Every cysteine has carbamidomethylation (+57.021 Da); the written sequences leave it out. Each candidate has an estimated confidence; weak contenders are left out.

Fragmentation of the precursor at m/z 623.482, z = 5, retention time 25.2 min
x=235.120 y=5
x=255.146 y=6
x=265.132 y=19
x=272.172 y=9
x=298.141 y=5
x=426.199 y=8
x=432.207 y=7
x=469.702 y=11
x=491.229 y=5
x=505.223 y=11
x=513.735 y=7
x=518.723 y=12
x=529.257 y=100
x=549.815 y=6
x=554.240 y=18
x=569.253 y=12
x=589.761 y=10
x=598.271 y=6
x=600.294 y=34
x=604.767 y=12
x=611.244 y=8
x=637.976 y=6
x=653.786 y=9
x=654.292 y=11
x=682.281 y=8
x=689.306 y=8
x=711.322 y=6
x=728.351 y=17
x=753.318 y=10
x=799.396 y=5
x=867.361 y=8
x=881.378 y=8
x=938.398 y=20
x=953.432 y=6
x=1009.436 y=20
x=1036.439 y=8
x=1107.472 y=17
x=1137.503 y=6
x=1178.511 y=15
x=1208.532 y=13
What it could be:
* AGQPHSSSDAAQAPAEQPHSSSDAAQAPCPR (0.90)
Formula: C125H193N43O49S; Calculated mass: 3112.3653 Da; Matched intensity: 68%; Source protein: DNA-3-methyladenine glycosylase (MPG, P29372); Protein positions: 28-58; Organism: Homo sapiens; Observed mass: 3112.374 Da; Order not shown by the fragments: A1-D9, P14-A24, P30-R31
Peak annotations:
235.12,internal-PH
255.15,y2-17
265.13,y4(2+)
272.17,y2
298.14,internal-PAE
426.20,internal-PAEQ
432.21,y3
469.70,b10(2+)
505.22,b11(2+)
529.26,y4
569.25,b12(2+)
600.29,y5
604.77,b13(2+)
611.24,internal-PHSSSD
711.32,y6-17
728.35,y6
799.40,y7
867.36,b9
938.40,b10
953.43,y18(2+)
1009.44,b11
1137.50,b12
1208.53,b13

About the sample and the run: Source species: Homo sapiens. Experimental condition: treatment: SP1 motif DNA; method: label-free; reduction/alkylation: DTT and iodoacetamide. The digestion used trypsin. Fragmented using HCD.